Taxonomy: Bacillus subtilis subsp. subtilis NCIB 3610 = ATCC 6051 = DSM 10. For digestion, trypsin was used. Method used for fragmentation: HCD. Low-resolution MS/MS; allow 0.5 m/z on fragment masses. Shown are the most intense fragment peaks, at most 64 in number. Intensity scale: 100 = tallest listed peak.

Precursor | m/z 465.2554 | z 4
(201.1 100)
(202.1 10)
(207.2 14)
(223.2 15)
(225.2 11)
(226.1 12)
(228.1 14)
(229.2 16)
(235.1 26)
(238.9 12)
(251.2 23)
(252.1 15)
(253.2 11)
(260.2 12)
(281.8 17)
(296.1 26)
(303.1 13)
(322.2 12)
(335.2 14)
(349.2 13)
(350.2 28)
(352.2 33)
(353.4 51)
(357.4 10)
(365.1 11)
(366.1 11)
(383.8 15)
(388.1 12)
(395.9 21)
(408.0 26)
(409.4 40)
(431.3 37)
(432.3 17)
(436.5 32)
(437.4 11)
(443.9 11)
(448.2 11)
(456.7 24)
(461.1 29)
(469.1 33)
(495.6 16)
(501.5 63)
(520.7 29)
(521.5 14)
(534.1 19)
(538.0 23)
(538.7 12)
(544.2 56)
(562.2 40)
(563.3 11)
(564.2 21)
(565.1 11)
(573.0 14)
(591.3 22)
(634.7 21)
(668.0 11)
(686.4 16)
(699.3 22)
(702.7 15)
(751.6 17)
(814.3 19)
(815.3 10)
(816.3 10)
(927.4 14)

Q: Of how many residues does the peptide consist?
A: 16 amino acid residues.

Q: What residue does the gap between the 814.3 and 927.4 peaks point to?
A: The gap equals 113.1 and corresponds to leucine or isoleucine (L/I), which has a residue mass of 113.1.

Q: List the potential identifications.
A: DIKPHNILIDHMGNIK
Confidence: 0.99

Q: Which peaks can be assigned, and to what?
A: 201.1 is a2 | 501.5 is y13+++ | 544.2 is y5-H2O or y14+++ | 353.4 is b6++ | 562.2 is y5 | 431.3 is y4 | 469.1 is y12+++ | 520.7 is y9++ | 296.1 is b5++ | 591.3 is b5 | 699.3 is y6 | 814.3 is y7 | 751.6 is y13++ | 702.7 is y12++ | 927.4 is y8 | 260.2 is y2 | 563.3 is y5 isotope | 815.3 is y7 isotope